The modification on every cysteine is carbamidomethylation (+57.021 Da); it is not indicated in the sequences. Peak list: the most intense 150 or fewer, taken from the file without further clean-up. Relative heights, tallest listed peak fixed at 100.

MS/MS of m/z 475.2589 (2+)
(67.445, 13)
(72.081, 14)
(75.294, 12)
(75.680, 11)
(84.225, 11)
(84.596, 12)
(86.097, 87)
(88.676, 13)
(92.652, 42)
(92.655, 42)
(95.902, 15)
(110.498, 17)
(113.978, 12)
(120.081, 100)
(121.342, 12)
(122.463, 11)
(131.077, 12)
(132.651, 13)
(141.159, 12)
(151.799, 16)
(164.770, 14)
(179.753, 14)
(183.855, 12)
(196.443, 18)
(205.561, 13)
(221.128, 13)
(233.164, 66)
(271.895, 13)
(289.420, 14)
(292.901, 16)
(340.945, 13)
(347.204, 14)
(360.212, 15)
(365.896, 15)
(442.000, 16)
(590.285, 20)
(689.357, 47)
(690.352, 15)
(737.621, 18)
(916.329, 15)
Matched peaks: y3 +ATR at 347.20, y5 +EN at 590.29, y6 +V at 689.36, a2 at 233.16, imm. V at 72.08, imm. L/I at 86.10, imm. F at 120.08
Putative peptide: FIVENATR
How sure: good, 90%
Lower-ranked matches: none in contention
Monoisotopic mass: 948.5029 Da | Error: +0.4 ppm | Share of listed intensity explained: 40% | Backbone bonds with an ion: 3 of 7 | Protein match: Calpain-2 catalytic subunit (LOC115597147, A0A671YMV5) | Location: 87-94 | Measured neutral mass: 948.503 Da | Order not fixed by the main ion series: F1-I2, E4-N5, A6-R8

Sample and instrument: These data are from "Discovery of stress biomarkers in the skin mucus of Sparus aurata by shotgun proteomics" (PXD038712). The sample under study is from Sparus aurata. Protease for the digest: trypsin. Data were collected on Q Exactive.